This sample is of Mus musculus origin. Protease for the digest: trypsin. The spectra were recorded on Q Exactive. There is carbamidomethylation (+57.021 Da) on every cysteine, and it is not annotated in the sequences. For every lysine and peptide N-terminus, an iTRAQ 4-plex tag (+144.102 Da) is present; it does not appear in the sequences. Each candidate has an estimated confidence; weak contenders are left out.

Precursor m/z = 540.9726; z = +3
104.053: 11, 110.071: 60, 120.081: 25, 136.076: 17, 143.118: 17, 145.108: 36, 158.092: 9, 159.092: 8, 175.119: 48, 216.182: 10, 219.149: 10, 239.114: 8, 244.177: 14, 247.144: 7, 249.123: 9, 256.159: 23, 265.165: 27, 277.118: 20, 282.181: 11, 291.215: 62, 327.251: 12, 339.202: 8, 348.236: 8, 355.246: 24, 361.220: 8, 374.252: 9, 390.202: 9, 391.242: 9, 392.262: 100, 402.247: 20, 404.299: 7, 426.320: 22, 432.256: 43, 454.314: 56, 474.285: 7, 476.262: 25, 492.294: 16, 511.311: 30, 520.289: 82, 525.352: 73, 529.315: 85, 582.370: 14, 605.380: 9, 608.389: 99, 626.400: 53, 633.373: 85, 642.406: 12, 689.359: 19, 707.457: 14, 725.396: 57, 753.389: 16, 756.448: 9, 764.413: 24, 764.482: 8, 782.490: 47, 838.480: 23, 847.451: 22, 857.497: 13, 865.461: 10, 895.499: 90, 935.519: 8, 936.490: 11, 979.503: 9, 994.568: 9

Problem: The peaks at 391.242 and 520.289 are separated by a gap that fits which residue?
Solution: gap=129.047; residue=glutamate (E); residue mass=129.043

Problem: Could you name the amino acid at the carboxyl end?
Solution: It is lysine (K).

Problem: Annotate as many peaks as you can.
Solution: 291.215 is y1 +K, 392.262 is y2 +T, 265.165 is y3++ +H, 642.406 is y4 +L, 756.448 is y5 +N, 857.497 is y6 +T, 244.177 is b1 +V, 391.242 is b2 +F, 520.289 is b3 +E, 633.373 is b4 +L, 764.413 is b5 +M, 865.461 is b6 +T, 979.503 is b7 +N, 374.252 is y2-H2O, 511.311 is y3-H2O, 256.159 is y3-H2O++, 847.451 is b6-H2O, 216.182 is a1, 492.294 is a3, 605.380 is a4, 239.114 is int(HT), 249.123 is int(FE-CO), 277.118 is int(FE), 390.202 is int(FEL), 104.053 is immonium M, 110.071 is immonium H, 120.081 is immonium F, 145.108 is intact tag

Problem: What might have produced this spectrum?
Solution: VFELMTNLHTK (prob. 0.99)

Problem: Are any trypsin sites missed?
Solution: No missed cleavages.

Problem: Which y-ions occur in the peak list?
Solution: y1, y2, y3, y4, y5 and y6.

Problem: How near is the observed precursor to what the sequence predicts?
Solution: The expected m/z is 540.9722, making the error +0.7 ppm.

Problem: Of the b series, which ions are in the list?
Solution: b1, b2, b3, b4, b5, b6 and b7.